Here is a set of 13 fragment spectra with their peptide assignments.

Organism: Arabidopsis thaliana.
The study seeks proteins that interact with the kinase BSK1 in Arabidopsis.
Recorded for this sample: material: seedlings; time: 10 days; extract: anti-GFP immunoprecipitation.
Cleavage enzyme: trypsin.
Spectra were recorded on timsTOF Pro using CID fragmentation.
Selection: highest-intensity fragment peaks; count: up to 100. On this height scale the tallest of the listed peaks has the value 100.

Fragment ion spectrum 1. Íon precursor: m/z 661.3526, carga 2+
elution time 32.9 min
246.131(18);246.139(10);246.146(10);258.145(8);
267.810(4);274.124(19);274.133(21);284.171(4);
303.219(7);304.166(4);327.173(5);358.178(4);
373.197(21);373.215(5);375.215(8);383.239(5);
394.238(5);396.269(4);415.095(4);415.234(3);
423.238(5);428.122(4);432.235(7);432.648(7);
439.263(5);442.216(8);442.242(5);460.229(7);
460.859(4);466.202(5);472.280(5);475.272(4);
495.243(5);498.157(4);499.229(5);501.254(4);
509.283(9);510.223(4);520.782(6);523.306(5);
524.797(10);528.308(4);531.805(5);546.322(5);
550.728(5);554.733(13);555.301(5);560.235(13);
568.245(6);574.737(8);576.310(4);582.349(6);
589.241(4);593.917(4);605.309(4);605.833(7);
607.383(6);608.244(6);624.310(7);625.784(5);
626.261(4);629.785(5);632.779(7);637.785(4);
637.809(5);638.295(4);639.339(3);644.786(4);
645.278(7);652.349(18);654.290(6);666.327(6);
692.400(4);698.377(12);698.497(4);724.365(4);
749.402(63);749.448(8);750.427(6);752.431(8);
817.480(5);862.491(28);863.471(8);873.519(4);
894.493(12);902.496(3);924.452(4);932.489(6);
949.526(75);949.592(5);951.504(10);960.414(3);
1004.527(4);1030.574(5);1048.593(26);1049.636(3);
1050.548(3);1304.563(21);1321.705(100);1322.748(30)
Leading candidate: C[Carbamidomethyl]LVSLPEGYKR (0.99)
Formula: C58H96N16O17S; Error: +3.5 ppm
Ions assigned:
| m/z | ion |
|---|---|
| 246.13 | a(2) |
| 274.12 | b(2) |
| 303.22 | y(2) |
| 373.20 | b(3) |
| 423.24 | y(7)-17^2 |
| 432.24 | a(4) |
| 442.22 | b(4)-18 |
| 460.23 | b(4) |
| 475.27 | y(8)^2 |
| 523.31 | y(4) |
| 524.80 | y(9)^2 |
| 555.30 | b(5)-18 |
| 652.35 | y(5) |
| 749.40 | y(6) |
| 862.49 | y(7) |
| 932.49 | y(8)-17 |
| 949.53 | y(8) |
| 1030.57 | y(9)-18 |
| 1048.59 | y(9) |
| 1321.71 | p |

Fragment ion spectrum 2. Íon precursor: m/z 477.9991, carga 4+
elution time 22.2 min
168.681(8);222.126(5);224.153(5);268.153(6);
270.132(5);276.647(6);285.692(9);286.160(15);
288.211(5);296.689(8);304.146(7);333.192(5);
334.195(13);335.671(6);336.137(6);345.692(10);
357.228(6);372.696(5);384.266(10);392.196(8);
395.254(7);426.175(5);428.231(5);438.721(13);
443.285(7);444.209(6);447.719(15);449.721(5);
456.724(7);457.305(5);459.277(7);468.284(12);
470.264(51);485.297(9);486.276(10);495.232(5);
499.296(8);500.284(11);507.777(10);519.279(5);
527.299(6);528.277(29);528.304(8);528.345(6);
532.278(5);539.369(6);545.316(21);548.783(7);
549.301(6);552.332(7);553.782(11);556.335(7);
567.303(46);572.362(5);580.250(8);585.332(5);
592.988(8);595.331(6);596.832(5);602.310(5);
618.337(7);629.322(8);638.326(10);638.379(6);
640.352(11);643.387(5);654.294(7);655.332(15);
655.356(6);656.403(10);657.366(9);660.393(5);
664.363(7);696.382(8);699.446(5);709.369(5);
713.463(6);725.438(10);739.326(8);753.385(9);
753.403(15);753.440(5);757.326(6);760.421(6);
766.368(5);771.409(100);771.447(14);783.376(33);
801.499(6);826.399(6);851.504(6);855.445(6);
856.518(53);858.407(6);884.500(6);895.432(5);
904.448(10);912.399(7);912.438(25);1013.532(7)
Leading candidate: ERLEKDLIEESPHSAR (0.90)
Formula: C80H133N25O29; Error: -1.5 ppm
Ions assigned:
| m/z | ion |
|---|---|
| 286.16 | b(2) |
| 333.19 | y(3) |
| 392.20 | y(7)^2 |
| 447.72 | y(8)-18^2 |
| 456.72 | y(8)^2 |
| 499.30 | b(8)^2 |
| 528.28 | b(4) |
| 549.30 | y(5)-18 |
| 567.30 | y(5) |
| 638.38 | b(5)-18 |
| 753.39 | b(6)-18 |
| 766.37 | y(7)-17 |
| 771.41 | b(6) |
| 783.38 | y(7) |
| 884.50 | b(7) |
| 912.40 | y(8) |

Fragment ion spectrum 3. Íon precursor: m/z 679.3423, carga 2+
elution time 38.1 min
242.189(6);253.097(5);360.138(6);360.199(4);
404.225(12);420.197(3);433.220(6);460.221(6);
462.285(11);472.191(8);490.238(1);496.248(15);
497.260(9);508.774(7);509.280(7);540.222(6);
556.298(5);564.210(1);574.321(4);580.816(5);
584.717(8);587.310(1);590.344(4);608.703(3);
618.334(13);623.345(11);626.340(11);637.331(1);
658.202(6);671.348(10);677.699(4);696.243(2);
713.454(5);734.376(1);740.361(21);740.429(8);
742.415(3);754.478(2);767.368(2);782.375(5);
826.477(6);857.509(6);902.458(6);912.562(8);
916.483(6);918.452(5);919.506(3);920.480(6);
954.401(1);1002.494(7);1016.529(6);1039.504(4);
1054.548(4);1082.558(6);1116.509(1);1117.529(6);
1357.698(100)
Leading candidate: KLDNFPFGYEK (0.90)
Formula: C65H92N14O18; Error: -1.0 ppm
Ions assigned:
| m/z | ion |
|---|---|
| 242.19 | b(2) |
| 496.25 | y(4) |
| 618.33 | b(5) |
| 740.36 | y(6) |
| 902.46 | b(8)-17 |
| 1054.55 | a(9) |
| 1082.56 | b(9) |
| 1116.51 | y(9) |
| 1357.70 | p |

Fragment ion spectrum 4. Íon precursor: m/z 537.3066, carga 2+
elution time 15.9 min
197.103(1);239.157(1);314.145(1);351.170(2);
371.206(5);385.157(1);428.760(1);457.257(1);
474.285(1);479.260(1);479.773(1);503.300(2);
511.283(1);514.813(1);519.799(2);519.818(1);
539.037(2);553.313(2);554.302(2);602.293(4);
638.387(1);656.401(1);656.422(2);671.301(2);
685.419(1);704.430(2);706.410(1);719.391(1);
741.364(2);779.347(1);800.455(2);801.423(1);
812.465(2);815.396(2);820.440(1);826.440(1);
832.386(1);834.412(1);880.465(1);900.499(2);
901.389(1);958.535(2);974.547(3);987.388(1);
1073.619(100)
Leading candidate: VRDISIQSR (0.90)
Formula: C44H80N16O15; Error: -0.2 ppm
Ions assigned:
| m/z | ion |
|---|---|
| 371.21 | b(3) |
| 479.26 | y(8)-17^2 |
| 503.30 | y(4) |
| 553.31 | b(5)-18 |
| 554.30 | b(5)-17 |
| 801.42 | y(7)-17 |
| 812.47 | b(7) |
| 974.55 | y(8) |

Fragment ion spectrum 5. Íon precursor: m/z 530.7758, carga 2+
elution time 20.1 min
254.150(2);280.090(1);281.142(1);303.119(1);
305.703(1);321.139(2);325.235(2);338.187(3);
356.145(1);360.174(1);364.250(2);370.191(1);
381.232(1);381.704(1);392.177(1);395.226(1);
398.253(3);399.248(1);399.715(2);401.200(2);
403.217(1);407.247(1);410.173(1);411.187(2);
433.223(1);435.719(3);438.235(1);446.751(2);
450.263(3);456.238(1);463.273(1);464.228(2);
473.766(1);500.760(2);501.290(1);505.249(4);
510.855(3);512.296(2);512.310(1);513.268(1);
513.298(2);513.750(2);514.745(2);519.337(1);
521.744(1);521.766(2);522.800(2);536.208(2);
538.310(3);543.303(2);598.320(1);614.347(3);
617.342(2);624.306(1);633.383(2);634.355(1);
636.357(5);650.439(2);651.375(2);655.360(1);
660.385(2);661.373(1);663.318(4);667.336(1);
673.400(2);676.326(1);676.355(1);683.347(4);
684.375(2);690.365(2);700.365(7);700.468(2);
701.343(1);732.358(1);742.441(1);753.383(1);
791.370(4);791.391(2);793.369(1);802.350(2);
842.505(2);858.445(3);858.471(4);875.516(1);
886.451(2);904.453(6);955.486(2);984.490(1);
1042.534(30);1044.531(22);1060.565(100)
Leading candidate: RIQNMGWR (0.90)
Formula: C45H73N17O11S; Error: -2.4 ppm
Ions assigned:
| m/z | ion |
|---|---|
| 381.23 | b(3)-17 |
| 398.25 | b(3) |
| 401.20 | y(3)-17 |
| 512.30 | b(4) |
| 521.77 | p-18^2 |
| 663.32 | y(5) |
| 683.35 | b(6)-17 |
| 700.37 | b(6) |
| 791.37 | y(6) |
| 858.45 | a(7) |
| 886.45 | b(7) |
| 904.45 | y(7) |

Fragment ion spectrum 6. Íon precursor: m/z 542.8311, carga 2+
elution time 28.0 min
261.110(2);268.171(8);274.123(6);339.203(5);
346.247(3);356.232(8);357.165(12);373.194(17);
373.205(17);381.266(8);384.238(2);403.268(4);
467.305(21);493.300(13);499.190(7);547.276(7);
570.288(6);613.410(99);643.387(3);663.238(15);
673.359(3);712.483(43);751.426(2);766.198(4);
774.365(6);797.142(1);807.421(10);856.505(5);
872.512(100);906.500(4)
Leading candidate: VLC[Carbamidomethyl]VPLGAKK (0.99)
Formula: C49H89N13O12S; Error: +0.2 ppm
Ions assigned:
| m/z | ion |
|---|---|
| 274.12 | internal LC[Carbamidomethyl] |
| 346.25 | y(3) |
| 357.17 | internal C[Carbamidomethyl]VP |
| 373.19 | b(3) |
| 403.27 | y(4) |
| 467.31 | internal PLGAK |
| 493.30 | y(9)^2 |
| 613.41 | y(6) |
| 712.48 | y(7) |
| 872.51 | y(8) |

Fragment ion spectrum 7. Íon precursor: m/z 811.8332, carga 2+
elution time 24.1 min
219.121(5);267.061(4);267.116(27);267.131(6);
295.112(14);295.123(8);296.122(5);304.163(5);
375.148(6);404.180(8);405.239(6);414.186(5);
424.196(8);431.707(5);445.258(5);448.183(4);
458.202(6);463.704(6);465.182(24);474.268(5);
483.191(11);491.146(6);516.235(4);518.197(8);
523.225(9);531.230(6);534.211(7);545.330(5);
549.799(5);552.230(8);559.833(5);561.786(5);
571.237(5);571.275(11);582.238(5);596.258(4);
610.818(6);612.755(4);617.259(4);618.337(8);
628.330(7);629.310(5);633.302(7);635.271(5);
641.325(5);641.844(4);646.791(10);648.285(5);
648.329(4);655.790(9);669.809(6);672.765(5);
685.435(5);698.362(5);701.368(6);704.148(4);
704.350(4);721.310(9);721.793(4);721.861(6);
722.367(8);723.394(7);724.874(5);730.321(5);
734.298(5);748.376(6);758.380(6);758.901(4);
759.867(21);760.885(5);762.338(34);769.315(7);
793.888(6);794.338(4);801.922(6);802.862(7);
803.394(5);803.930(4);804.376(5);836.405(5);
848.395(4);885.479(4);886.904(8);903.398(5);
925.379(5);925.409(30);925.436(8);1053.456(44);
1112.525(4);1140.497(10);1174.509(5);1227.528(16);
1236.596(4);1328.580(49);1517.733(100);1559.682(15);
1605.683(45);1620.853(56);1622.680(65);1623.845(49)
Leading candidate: YMTSSQYEDDVER (0.99)
Formula: C67H99N17O28S; Error: -2.9 ppm
Ions assigned:
| m/z | ion |
|---|---|
| 267.12 | a(2) |
| 295.11 | b(2) |
| 304.16 | y(2) |
| 404.18 | internal TSSQ |
| 465.18 | b(4)-18 |
| 483.19 | b(4) |
| 655.79 | y(11)-18^2 |
| 721.31 | y(12)-18^2 |
| 721.79 | y(12)-17^2 |
| 730.32 | y(12)^2 |
| 762.34 | y(6) |
| 925.38 | y(7) |
| 1053.46 | y(8) |
| 1140.50 | y(9) |
| 1227.53 | y(10) |
| 1328.58 | y(11) |
| 1622.68 | p |

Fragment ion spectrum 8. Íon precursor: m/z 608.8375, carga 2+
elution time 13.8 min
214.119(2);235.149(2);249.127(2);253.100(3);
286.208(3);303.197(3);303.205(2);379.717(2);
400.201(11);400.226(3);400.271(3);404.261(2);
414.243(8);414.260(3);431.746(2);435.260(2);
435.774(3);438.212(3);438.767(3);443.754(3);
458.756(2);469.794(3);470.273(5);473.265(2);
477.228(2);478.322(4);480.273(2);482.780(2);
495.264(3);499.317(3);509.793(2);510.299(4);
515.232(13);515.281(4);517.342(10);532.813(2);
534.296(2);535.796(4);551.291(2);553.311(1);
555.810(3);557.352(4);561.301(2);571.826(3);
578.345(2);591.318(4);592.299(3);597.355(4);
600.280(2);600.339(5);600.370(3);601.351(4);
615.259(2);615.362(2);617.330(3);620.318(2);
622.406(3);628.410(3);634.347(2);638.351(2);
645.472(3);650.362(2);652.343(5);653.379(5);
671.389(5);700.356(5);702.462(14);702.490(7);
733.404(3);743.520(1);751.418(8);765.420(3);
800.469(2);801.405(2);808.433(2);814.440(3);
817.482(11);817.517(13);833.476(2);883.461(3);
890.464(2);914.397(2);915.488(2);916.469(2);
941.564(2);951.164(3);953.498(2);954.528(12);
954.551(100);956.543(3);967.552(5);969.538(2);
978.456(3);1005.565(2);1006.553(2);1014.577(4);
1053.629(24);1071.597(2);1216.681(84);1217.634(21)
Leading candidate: YVHDGKLTVGK (0.90)
Formula: C55H89N15O16; Error: -0.6 ppm
Ions assigned:
| m/z | ion |
|---|---|
| 235.15 | a(2) |
| 303.21 | y(3) |
| 400.20 | b(3) |
| 404.26 | y(4) |
| 499.32 | y(5)-18 |
| 515.23 | b(4) |
| 517.34 | y(5) |
| 535.80 | b(10)^2 |
| 600.34 | p-17^2 |
| 628.41 | y(6)-17 |
| 700.36 | b(6) |
| 702.46 | y(7) |
| 800.47 | y(8)-17 |
| 817.48 | y(8) |
| 954.53 | y(9) |
| 1053.63 | y(10) |
| 1216.68 | p |

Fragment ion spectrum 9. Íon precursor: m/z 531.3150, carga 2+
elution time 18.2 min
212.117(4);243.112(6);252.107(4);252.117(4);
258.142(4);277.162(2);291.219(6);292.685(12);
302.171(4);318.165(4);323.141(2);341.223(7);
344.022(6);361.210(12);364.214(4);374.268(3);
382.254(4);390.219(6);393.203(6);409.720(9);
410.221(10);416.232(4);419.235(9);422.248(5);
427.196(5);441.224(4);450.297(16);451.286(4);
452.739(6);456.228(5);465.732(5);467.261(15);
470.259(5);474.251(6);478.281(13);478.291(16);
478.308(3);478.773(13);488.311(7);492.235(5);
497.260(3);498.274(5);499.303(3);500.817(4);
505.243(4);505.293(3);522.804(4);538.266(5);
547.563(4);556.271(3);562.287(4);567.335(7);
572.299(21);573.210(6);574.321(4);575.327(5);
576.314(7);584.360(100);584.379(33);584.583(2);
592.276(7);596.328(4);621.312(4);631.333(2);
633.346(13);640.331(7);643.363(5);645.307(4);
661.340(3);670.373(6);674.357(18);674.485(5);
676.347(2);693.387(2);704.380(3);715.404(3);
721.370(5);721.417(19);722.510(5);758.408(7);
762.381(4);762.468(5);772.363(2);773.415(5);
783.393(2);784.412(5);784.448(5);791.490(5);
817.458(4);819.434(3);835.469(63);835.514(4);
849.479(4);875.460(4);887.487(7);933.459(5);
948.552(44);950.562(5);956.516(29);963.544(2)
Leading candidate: LINHPNVVR (0.99)
Formula: C47H80N16O12; Error: +1.2 ppm
Ions assigned:
| m/z | ion |
|---|---|
| 292.69 | y(5)^2 |
| 341.22 | b(3) |
| 361.21 | y(6)^2 |
| 409.72 | y(7)-17^2 |
| 478.28 | b(4) |
| 522.80 | p-17^2 |
| 567.34 | y(5)-17 |
| 575.33 | b(5) |
| 584.36 | y(5) |
| 704.38 | y(6)-17 |
| 721.42 | y(6) |
| 835.47 | y(7) |
| 948.55 | y(8) |

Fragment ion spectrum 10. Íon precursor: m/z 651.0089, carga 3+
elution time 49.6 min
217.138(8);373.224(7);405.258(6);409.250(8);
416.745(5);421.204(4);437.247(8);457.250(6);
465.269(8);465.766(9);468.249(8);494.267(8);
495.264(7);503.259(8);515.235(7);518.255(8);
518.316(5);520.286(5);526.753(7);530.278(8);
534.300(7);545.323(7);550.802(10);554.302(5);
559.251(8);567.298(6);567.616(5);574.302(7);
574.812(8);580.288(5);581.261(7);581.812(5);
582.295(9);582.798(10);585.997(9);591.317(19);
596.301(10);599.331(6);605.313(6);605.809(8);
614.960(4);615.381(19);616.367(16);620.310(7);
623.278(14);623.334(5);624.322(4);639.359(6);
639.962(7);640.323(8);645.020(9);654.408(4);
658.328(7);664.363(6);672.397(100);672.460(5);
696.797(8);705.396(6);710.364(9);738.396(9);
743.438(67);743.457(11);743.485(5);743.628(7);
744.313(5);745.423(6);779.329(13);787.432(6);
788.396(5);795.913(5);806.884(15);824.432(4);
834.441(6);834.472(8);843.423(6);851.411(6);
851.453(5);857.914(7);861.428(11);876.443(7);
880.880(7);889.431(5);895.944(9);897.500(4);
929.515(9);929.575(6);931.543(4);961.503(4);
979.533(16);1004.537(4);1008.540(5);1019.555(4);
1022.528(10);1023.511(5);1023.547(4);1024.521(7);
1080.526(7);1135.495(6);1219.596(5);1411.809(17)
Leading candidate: GDKPPPLETSWAGPMVLR (0.90)
Formula: C88H139N23O25S; Error: +0.8 ppm
Ions assigned:
| m/z | ion |
|---|---|
| 437.25 | internal PPLE |
| 468.25 | b(9)^2 |
| 495.26 | b(5) |
| 503.26 | b(10)-17^2 |
| 518.32 | y(4) |
| 534.30 | internal PPPLE |
| 574.30 | b(6)-18 |
| 596.30 | b(11)-17^2 |
| 615.38 | y(5) |
| 640.32 | b(12)^2 |
| 645.02 | p-18^3 |
| 672.40 | y(6) |
| 705.40 | b(7) |
| 743.44 | y(7) |
| 834.44 | b(8) |
| 929.52 | y(8) |
| 1022.53 | b(10) |

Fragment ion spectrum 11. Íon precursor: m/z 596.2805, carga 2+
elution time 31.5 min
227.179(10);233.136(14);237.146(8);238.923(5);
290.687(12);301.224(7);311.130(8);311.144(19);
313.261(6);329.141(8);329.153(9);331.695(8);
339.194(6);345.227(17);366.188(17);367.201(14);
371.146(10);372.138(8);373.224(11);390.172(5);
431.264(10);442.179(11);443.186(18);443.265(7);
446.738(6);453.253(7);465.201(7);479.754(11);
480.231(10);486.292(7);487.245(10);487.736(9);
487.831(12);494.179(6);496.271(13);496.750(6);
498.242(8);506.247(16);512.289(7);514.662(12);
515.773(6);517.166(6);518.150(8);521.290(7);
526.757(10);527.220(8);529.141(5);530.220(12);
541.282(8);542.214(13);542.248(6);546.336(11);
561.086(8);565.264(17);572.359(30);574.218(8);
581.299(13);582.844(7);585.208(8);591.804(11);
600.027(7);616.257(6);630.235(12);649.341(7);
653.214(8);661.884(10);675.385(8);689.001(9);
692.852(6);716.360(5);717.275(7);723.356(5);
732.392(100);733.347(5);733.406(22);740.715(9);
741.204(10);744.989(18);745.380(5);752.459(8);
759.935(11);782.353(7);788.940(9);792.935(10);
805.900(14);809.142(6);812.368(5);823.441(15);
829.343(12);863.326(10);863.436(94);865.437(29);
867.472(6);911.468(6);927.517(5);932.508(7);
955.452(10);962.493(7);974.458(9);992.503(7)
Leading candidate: EAQMC[Carbamidomethyl]NILGR (0.90)
Formula: C47H82N16O16S2; Error: -6.0 ppm
Ions assigned:
| m/z | ion |
|---|---|
| 311.14 | b(3)-18 |
| 329.14 | b(3) |
| 345.23 | y(3) |
| 442.18 | b(4)-18 |
| 487.74 | y(8)-17^2 |
| 572.36 | y(5) |
| 732.39 | y(6) |
| 829.34 | b(7)-18 |
| 863.44 | y(7) |
| 974.46 | y(8)-17 |

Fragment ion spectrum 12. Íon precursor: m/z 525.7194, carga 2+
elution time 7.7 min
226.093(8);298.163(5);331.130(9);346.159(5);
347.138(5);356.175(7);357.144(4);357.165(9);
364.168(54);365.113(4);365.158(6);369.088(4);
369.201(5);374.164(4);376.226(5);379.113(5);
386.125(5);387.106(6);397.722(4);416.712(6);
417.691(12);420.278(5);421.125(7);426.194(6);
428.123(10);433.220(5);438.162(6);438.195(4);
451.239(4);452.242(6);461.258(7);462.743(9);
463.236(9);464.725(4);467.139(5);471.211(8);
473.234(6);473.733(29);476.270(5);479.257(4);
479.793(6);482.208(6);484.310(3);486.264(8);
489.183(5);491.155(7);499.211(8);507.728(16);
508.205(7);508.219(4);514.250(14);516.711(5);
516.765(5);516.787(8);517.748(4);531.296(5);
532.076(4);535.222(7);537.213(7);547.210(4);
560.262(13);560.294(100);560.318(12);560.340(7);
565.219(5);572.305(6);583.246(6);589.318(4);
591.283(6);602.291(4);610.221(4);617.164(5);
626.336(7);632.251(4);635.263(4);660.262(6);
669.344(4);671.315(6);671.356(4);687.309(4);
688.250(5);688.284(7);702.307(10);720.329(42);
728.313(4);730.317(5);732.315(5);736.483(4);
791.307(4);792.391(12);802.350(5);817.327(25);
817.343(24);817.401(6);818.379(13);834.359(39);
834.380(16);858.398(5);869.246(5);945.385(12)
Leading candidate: SENC[Carbamidomethyl]PVC[Carbamidomethyl]GK (0.99)
Formula: C40H67N13O16S2; Error: -2.6 ppm
Ions assigned:
| m/z | ion |
|---|---|
| 331.13 | b(3) |
| 346.16 | y(3)-18 |
| 347.14 | y(3)-17 |
| 357.17 | internal C[Carbamidomethyl]PV |
| 364.17 | y(3) |
| 417.69 | y(7)^2 |
| 463.24 | y(4) |
| 482.21 | y(8)^2 |
| 491.16 | b(4) |
| 516.71 | p-18^2 |
| 560.29 | y(5) |
| 720.33 | y(6) |
| 817.33 | y(7)-17 |
| 834.36 | y(7) |
| 945.39 | y(8)-18 |

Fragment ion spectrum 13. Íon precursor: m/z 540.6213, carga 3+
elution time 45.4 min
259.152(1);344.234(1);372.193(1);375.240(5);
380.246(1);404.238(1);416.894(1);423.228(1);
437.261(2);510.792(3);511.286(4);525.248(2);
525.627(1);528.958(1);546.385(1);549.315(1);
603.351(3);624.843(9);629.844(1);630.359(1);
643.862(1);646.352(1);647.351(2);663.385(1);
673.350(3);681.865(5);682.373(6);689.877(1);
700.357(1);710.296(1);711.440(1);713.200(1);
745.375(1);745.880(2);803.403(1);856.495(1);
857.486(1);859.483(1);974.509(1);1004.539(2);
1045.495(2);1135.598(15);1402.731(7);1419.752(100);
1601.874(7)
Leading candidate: SLGNIDFNRIDLSR (0.99)
Formula: C69H114N22O23; Error: -0.4 ppm
Ions assigned:
| m/z | ion |
|---|---|
| 372.19 | b(4) |
| 375.24 | y(3) |
| 437.26 | y(7)^2 |
| 510.79 | y(8)^2 |
| 603.35 | y(5) |
| 624.84 | y(10)^2 |
| 673.35 | y(11)-17^2 |
| 681.87 | y(11)^2 |
| 682.37 | y(11)^2+i |
| 1135.60 | y(9) |
| 1402.73 | y(12)-17 |
| 1419.75 | y(12) |